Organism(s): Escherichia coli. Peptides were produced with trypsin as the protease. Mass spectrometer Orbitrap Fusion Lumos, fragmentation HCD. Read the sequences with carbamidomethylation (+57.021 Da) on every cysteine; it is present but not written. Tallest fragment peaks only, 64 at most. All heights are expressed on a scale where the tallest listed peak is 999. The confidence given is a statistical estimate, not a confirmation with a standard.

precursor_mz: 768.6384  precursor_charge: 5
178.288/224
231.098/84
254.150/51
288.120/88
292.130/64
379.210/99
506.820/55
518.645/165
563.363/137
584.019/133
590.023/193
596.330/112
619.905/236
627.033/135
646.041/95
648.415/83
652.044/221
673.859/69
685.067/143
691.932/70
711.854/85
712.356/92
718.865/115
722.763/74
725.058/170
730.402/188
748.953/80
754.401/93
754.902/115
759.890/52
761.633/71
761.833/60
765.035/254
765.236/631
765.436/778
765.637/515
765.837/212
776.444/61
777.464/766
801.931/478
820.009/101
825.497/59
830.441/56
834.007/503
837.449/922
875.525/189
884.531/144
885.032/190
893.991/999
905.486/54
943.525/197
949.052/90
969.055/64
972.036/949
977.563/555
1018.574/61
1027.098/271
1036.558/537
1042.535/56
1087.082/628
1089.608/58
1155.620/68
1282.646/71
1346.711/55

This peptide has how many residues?
A total of 36 residues.

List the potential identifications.
1) GLAHPLKPVVLLGSNGLTEGVLAE[Methyl]IEQALEHHELIK, 90%

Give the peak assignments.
{"893.991": "y15^2+", "972.036": "y17^2+", "837.449": "y14^2+", "765.436": "p-NH3^5+ isotope", "777.464": "b16^2+", "765.236": "p-NH3^5+", "1087.082": "y19^2+", "977.563": "b20^2+", "1036.558": "y18^2+", "765.637": "p-NH3^5+ 2nd isotope", "834.007": "b17^2+", "801.931": "y13^2+", "1027.098": "b21^2+", "765.035": "p-H2O^5+", "619.905": "b12^2+", "652.044": "b20^3+", "765.837": "p-NH3^5+ 3rd isotope", "943.525": "y16^2+", "590.023": "b18^3+", "885.032": "b18^2+ isotope", "875.525": "b18-H2O^2+", "730.402": "y12^2+", "725.058": "y19^3+", "518.645": "b16^3+", "884.531": "b18^2+", "685.067": "b21^3+", "563.363": "b11^2+", "596.330": "y15^3+", "379.210": "b4", "949.052": "b19^2+", "288.120": "int. TEG", "231.098": "int. TE", "648.415": "b13^2+", "748.953": "b15^2+", "722.763": "b22^3+", "691.932": "b14^2+", "673.859": "y11^2+", "969.055": "b20-NH3^2+", "1018.574": "y8", "776.444": "y6", "825.497": "b17-NH3^2+", "1089.608": "y9", "1346.711": "y11", "506.820": "b10^2+", "905.486": "y7"}

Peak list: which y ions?
y6, y7, y8, y9, y11, y12, y13, y14, y15, y16, y17, y18 and y19.